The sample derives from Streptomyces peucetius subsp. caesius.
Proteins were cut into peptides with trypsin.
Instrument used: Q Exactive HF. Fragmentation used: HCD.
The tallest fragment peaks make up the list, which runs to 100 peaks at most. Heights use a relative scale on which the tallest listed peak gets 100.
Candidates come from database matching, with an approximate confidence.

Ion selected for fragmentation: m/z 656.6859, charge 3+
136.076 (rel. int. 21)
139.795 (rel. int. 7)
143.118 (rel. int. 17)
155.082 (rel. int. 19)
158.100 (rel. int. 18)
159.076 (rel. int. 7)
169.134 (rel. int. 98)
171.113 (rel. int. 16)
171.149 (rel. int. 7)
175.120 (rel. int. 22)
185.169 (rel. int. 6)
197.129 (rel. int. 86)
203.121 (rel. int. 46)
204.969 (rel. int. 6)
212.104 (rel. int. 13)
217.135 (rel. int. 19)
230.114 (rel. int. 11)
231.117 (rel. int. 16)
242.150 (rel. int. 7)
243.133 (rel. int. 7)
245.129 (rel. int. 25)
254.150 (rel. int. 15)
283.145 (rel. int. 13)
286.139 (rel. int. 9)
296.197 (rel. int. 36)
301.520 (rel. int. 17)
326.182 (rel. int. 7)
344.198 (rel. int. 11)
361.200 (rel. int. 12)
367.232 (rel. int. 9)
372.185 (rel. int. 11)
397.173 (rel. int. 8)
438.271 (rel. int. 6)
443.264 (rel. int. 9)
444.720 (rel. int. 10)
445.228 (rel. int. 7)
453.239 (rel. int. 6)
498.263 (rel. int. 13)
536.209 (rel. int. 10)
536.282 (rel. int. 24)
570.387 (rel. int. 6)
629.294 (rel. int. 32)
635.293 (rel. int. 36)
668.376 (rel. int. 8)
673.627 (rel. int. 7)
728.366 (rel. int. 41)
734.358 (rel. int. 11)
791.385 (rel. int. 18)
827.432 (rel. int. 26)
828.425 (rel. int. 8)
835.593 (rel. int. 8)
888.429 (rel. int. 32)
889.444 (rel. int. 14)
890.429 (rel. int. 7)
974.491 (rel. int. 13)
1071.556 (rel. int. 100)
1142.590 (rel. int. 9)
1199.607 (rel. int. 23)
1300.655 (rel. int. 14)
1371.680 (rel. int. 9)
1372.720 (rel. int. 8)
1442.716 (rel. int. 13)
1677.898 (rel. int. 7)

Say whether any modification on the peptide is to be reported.
No, none to report.

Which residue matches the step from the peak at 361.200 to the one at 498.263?
Taking the difference yields 137.063, in agreement with histidine (H), residue mass 137.059.

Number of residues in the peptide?
It has 18 residues.

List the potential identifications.
MVPVVAATGAPFVVMHWR [0.99]

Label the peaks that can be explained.
y1 175.12
a2 203.12
internal ATG-H2O 212.10
internal ATG 230.11
b2 231.12
internal VAA 242.15
internal VPV 296.20
internal PFV 344.20
y2 361.20
internal PVVA 367.23
internal PVVAA 438.27
internal PFVV 443.26
y3 498.26
y8²⁺ 536.28
y4 629.29
b7 668.38
y5 728.37
y6 827.43
y7 974.49
y8 1071.56
y9 1142.59
y10 1199.61
y11 1300.66
y12 1371.68
y13 1442.72
Likely co-fragmented peptide: YFDGLELLEPGVVSC[+57.0215]NR/3 at m/z 656.66, with y5 635.29, y6 734.36, y7 791.39, y8 888.43